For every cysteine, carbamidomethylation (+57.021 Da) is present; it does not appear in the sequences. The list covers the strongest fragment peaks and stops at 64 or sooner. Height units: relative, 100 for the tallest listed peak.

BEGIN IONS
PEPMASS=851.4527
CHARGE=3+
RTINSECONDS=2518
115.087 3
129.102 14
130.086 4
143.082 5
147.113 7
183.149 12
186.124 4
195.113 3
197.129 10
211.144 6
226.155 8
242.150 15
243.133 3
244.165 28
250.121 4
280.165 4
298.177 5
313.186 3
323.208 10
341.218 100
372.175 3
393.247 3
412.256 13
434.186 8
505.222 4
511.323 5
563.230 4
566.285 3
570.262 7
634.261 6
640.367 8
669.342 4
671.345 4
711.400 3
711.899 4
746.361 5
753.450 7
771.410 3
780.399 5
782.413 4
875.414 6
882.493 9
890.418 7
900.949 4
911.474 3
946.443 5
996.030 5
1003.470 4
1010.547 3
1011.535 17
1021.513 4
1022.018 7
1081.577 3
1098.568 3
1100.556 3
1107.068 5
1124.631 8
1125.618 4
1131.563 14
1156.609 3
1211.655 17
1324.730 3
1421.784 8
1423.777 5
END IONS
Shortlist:
- [Carbamyl]-AAVLWEQKQPFSIEEIEVAPPK [75%]
- AAVLWEQK[Carbamyl]QPFSIEEIEVAPPK [25%]
The fragments leave the site open.
Protein: All-trans-retinol dehydrogenase [NAD(+)] ADH7 (ADH7, P40394); Location: 24-45
Annotated peaks, taking the likeliest candidate: y1-H2O (129.102); y1-NH3 (130.086); y1 (147.113); internal-PP (195.113); y2-H2O (226.155); internal-IE (243.133); y2 (244.165); y3-H2O (323.208); y3 (341.218); internal-IEE (372.175); y4 (412.256); y5 (511.323); y6 (640.367); b11(2+) (671.345); y7 (753.450); b13(2+) (771.410); y8 (882.493); y9 (1011.535); b17(2+) (1021.513); b17(2+) isotope (1022.018); y11 (1211.655)

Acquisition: Origin (species): Homo sapiens. Proteins were digested with trypsin. The method of fragmentation was HCD.